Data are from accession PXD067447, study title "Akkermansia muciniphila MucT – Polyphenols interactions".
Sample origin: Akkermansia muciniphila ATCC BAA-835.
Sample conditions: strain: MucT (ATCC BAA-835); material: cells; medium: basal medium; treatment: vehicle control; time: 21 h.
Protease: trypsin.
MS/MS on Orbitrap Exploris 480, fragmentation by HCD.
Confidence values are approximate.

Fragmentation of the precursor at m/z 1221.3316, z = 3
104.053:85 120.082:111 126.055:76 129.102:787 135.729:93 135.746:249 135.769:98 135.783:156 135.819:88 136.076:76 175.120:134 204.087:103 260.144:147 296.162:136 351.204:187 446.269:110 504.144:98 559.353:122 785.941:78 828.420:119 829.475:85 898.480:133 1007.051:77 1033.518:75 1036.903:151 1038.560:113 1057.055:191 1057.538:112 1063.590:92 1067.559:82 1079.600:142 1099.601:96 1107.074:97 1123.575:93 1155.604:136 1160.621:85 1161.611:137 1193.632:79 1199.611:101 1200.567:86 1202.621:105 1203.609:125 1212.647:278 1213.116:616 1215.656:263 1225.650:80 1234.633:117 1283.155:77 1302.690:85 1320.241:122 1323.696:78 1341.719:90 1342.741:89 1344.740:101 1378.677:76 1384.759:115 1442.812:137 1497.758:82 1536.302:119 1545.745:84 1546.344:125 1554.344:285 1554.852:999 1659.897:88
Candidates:
1) (pyro)-QLAMKPGWEGLQTLLQNISKTQNNAELLLTGLR [good, 90%]
Modifications: cyclisation to pyroglutamate on the N-terminus
Molecular formula: C162H269N45O49S
Mass error: +1.9 ppm
Share of listed intensity explained: 27%
Bond coverage: 10 of 32
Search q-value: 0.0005
Protein match: Transcription termination factor Rho (rho, B2UR37)
Residues the ladder does not order: Q1-A3, M4-K5, P6-L14, Q16-I18, T21-L28, T30-L32
Ions assigned: 104.053 -> imm(M), 175.120 -> y1, 296.162 -> b3, 446.269 -> y4, 559.353 -> y5, 785.941 -> y14(2+), 829.475 -> y15(2+), 1007.051 -> y18(2+), 1063.590 -> y19(2+), 1215.656 -> prec-NH3(3+), 1442.812 -> y13, 1554.344 -> y28(2+), 1554.852 -> y28(2+) isotope